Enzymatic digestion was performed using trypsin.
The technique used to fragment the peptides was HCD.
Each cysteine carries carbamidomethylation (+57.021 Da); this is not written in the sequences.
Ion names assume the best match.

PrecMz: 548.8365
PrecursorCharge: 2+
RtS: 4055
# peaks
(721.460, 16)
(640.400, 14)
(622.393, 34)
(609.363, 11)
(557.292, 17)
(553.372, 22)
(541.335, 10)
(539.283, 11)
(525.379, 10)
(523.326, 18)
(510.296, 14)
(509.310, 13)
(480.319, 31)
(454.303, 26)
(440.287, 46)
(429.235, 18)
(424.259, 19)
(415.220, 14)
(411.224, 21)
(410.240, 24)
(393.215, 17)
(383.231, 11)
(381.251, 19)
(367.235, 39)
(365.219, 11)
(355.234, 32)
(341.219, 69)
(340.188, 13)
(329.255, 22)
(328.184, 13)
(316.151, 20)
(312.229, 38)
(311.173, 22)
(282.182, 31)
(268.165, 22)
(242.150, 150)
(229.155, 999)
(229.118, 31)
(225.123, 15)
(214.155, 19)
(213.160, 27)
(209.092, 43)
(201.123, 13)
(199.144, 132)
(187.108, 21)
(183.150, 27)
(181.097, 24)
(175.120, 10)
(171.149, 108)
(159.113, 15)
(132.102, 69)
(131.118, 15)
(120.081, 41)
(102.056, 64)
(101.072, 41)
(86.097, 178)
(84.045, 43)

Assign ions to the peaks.
132.102 → y1
229.155 → y2
199.144 → b2
312.229 → b3
440.287 → b4
553.372 → b5
640.400 → b6
340.188 → y3-H2O
622.393 → b6-H2O
721.460 → b7-H2O
171.149 → a2
525.379 → a5
159.113 → internal-SV-CO
187.108 → internal-SV
201.123 → internal-LS
213.160 → internal-VL
214.155 → internal-LQ-CO
229.118 → internal-VE
242.150 → internal-LQ
316.151 → internal-SVE
341.219 → internal-VLQ
355.234 → internal-LQL
429.235 → internal-LSVE
454.303 → internal-VLQL
84.045 → imm(E-H2O)
86.097 → imm(L/I)
101.072 → imm(Q)
102.056 → imm(E)

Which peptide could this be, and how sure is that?
VVLQLSVEPL - 99%